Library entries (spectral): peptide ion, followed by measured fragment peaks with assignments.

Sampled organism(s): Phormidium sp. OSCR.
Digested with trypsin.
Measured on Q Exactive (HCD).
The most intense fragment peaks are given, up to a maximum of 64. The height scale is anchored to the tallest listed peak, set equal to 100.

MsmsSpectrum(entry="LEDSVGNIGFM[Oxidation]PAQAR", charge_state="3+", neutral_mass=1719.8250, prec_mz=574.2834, moz=[119.049, 120.081, 129.065, 129.101, 130.049, 136.076, 141.102, 143.117, 147.111, 148.060, 158.091, 159.091, 159.112, 169.096, 171.076, 173.127, 175.119, 183.111, 185.092, 185.164, 193.096, 199.179, 201.122, 207.112, 212.100, 215.139, 217.081, 219.112, 221.127, 242.150, 243.132, 244.090, 246.156, 261.143, 271.656, 296.195, 297.153, 314.097, 314.205, 323.680, 325.149, 347.119, 445.248, 462.263, 488.010, 505.247, 525.274, 542.304, 549.294, 601.280, 646.353, 673.348, 698.293, 701.290, 715.316, 790.439, 836.407, 837.401, 868.400, 885.423, 893.427, 943.391, 961.393, 962.410], RelativeIntensity=[3, 13, 6, 9, 3, 60, 3, 2, 4, 2, 7, 3, 3, 3, 3, 3, 28, 2, 2, 2, 4, 3, 10, 4, 2, 11, 3, 3, 2, 2, 10, 3, 33, 7, 19, 7, 4, 2, 3, 5, 2, 3, 6, 2, 2, 2, 6, 100, 9, 2, 34, 22, 4, 12, 8, 3, 15, 3, 3, 3, 28, 2, 7, 2], ion=["", "imm(F)", "", "", "", "", "int. PA-CO", "", "", "", "y1-NH3", "", "", "int. PA", "", "", "y1", "", "", "", "", "", "", "", "", "a2", "", "", "", "", "b2", "", "y2", "", "y5++", "", "int. PAQ", "", "", "", "", "", "y4", "", "", "", "y5-NH3", "y5", "", "b6", "", "y13-H2O++", "b7-NH3", "", "b7", "", "y7", "", "b9-NH3", "b9", "y8", "", "", ""])
Estimated probability: 99%